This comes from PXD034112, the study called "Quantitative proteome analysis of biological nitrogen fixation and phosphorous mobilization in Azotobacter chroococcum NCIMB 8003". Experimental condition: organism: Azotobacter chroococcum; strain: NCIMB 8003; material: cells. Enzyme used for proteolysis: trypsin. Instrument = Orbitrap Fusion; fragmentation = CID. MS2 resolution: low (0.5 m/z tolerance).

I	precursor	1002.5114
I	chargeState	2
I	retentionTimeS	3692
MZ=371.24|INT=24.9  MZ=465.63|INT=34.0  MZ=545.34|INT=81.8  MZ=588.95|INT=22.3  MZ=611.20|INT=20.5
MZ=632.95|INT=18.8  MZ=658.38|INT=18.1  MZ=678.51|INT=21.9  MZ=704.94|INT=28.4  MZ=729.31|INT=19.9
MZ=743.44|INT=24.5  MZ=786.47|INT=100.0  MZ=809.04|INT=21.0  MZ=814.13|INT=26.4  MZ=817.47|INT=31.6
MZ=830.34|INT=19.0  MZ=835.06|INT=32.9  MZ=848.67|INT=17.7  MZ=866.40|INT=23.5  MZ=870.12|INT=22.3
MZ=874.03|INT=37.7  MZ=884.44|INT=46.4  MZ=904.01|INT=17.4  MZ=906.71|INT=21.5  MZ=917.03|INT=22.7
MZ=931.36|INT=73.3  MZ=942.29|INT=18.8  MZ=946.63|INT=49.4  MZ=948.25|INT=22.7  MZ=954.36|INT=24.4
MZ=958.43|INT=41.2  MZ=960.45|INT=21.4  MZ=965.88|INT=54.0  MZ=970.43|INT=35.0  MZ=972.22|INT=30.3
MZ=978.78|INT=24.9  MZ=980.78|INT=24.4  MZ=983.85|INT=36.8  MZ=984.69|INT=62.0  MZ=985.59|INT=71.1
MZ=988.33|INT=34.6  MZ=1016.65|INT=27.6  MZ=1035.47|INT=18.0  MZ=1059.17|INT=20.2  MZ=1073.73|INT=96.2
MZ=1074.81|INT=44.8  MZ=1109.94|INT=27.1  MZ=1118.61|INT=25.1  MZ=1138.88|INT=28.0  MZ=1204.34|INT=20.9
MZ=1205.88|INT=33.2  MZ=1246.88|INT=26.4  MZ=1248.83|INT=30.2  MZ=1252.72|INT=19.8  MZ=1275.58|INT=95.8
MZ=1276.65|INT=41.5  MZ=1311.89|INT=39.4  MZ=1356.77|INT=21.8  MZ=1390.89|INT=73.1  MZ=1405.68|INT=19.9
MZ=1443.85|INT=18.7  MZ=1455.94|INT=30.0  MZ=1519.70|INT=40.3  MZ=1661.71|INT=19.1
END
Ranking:
1. WALNEDAMGTEKLAEGIR (prob. 99%)
Modified residues: none; Calculated mass: 2002.9782 Da; Precursor error: +15.0 ppm; Intensity explained: 41%; Stretches of unproven order: W1-A2, A7-M8, T10-E11, A14-E15, G16-R18
Marked peaks: b3 371.24 | y5 545.34 | y6 658.38 | b6 729.31 | y7 786.47 | y15++ 817.47 | b15++ 830.34 | y16++ 874.03 | b8 931.36 | b9-H2O 970.43 | b9 988.33 | y9 1016.65 | y10 1073.73 | y10 isotope 1074.81 | y12 1275.58 | y12 isotope 1276.65 | y13 1390.89 | y14 1519.70